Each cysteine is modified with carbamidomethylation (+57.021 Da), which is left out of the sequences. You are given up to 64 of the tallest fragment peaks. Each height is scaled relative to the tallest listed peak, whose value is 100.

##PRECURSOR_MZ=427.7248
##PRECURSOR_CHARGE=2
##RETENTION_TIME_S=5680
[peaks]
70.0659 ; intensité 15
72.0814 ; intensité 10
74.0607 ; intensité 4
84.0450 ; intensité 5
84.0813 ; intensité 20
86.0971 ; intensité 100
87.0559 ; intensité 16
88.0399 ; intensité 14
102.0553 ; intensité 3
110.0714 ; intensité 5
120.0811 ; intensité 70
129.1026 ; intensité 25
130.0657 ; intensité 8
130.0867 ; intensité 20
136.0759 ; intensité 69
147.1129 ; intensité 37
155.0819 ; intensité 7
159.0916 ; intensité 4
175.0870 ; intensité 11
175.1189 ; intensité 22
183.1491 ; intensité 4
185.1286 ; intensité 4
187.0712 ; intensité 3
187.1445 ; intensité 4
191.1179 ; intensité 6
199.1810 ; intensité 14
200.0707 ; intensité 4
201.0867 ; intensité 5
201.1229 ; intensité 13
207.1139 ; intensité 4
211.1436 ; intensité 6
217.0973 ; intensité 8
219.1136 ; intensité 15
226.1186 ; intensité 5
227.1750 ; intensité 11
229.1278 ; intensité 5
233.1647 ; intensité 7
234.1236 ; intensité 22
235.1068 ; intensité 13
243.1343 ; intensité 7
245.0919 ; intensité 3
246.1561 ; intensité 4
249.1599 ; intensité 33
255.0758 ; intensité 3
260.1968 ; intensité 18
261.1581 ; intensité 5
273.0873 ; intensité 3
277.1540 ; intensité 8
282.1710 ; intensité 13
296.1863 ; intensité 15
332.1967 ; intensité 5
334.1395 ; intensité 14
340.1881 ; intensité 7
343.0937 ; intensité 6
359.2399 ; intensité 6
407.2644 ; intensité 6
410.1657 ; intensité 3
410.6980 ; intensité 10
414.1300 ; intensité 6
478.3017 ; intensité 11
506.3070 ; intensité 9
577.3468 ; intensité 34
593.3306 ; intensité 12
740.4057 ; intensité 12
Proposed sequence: NFDAFLK
Est. probability: 99%
Modified residues: none
Formula: C41H59N9O11
Calculated monoisotopic mass: 853.4334 Da
Matched intensity: 47%
Bonds covered: 6 of 6
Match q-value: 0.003
Protein: Probable protein disulfide-isomerase A4 (C14B9.2, P34329)
Protein's organism: Caenorhabditis elegans
Observed mass: 853.435 Da
Residues the ladder does not order: none
Peak identities:
- 84.0813: immonium K-NH3
- 86.0971: immonium L/I
- 87.0559: a1
- 88.0399: immonium D
- 120.0811: immonium F
- 129.1026: y1-H2O
- 130.0867: y1-NH3
- 147.1129: y1
- 234.1236: a2
- 245.0919: b2-NH3
- 260.1968: y2
- 332.1967: int. AFL
- 334.1395: int. FDA
- 407.2644: y3
- 478.3017: y4
- 593.3306: y5
- 740.4057: y6

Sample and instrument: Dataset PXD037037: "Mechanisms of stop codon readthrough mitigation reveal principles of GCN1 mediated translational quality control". The study covers Caenorhabditis elegans and Homo sapiens. Peptides were generated by digestion with trypsin. Acquisition: HCD on Q Exactive HF.